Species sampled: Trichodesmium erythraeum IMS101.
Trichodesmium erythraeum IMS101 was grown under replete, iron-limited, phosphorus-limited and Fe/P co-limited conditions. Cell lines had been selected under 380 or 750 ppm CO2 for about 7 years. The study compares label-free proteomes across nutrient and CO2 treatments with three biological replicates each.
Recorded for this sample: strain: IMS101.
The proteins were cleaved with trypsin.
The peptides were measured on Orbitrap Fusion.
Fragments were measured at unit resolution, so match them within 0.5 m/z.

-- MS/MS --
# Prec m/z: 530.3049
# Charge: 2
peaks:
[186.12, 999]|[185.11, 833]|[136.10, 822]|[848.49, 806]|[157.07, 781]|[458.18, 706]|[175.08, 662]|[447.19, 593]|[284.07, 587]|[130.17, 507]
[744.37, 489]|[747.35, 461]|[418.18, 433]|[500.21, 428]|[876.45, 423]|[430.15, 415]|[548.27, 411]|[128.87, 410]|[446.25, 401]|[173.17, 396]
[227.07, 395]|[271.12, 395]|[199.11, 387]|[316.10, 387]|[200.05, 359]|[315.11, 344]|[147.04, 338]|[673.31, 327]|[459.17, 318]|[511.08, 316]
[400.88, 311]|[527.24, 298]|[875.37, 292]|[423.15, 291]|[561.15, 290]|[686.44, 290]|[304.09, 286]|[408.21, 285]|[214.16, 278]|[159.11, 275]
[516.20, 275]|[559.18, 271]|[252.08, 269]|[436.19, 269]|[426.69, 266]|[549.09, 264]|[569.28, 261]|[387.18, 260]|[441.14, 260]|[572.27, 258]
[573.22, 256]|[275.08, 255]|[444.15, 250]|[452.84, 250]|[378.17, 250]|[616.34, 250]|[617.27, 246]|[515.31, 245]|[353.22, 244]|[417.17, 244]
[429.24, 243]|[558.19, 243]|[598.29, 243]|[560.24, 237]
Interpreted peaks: imm Y 136.10, y1 147.04, a2 157.07, b2 185.11, y2 284.07, b3 316.10, b4 387.18, y3 447.19, b5 500.21, y4 560.24, y5 673.31, y6 744.37, y7 875.37
Possible peptides:
1) LAMALLYHK, 0.99
Mods: none
Backbone bonds with an ion: 7 of 8
Protein match: Ribonuclease J (rnj, Q118P1)
Location: 101-109
Organism: Trichodesmium erythraeum
Neutral mass: 1058.595 Da
Residues the ladder does not order: L1-A2